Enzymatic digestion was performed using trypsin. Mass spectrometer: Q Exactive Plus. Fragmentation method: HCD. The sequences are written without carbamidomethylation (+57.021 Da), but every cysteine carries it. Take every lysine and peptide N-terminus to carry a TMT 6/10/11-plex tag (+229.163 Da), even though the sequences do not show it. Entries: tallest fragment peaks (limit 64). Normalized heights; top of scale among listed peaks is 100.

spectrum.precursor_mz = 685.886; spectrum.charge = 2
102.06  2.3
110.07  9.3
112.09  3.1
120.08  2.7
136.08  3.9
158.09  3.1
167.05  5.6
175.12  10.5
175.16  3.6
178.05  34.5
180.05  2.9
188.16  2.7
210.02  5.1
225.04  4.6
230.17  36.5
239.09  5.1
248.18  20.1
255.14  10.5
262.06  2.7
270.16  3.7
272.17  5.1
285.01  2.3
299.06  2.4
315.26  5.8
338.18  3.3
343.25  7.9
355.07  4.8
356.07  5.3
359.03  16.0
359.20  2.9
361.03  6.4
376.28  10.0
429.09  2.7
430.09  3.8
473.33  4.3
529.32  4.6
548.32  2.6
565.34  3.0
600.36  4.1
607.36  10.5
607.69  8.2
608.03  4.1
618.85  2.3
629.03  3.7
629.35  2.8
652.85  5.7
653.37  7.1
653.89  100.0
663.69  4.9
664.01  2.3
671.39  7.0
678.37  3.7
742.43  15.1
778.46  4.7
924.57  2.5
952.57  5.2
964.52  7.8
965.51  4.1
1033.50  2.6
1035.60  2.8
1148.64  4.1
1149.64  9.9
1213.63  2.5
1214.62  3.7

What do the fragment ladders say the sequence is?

Precursor m/z 685.886, charge 2+, neutral mass 1369.757 Da.

y ladder from the C-terminus, baseline water + proton = 19.018:
y1 175.12: +156.10 = R
y2 272.17: +97.05 = P
y 629.35: +357.18 = a gap of unknown composition
From the last y ion up to MH+: 741.41 = a gap of unknown composition

Series: b; read from: N-terminus; start: a proton (1.007):
b1 343.25: +342.24 = L/I with the terminal +229.16
b 529.32: +186.07 = a mass that would fit W, or A + D, or E + G
b 600.36: +71.04 = A
b 671.39: +71.03 = A
b 742.43: +71.04 = A
b 952.57: +210.14 = a mass that would fit L/I + P
From the last b ion up to MH+ less water: 400.18 = a gap of unknown composition

From b 952.57, y 272.17 and the neutral mass: 147.03 = M(+15.99)

Sequence with mass gaps: L(186.07 Da)AAA(210.14 Da)M[Oxidation]PR. Leu and Ile weigh the same, so both are written L.

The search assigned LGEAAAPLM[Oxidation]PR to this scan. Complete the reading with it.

186.07: GE, 186.064 by calculation
210.14: PL, 210.137 by calculation
Peptide mass: 1369.759 Da (calculated).

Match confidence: 0.99
Fragment ions: 102.06 (immonium E); 112.09 (immonium R-NH3); 158.09 (y1-NH3); 175.12 (y1); 230.17 (cleaved tag); 255.14 (y2-NH3); 272.17 (y2); 315.26 (a1); 343.25 (b1); 529.32 (b3); 565.34 (y5-CH4SO); 600.36 (b4); 629.35 (y5); 653.89 (precursor-CH4SO++); 671.39 (b5); 742.43 (b6); 778.46 (y8-CH4SO); 924.57 (a8); 952.57 (b8); 964.52 (y10-CH4SO); 1035.60 (b9-CH4SO)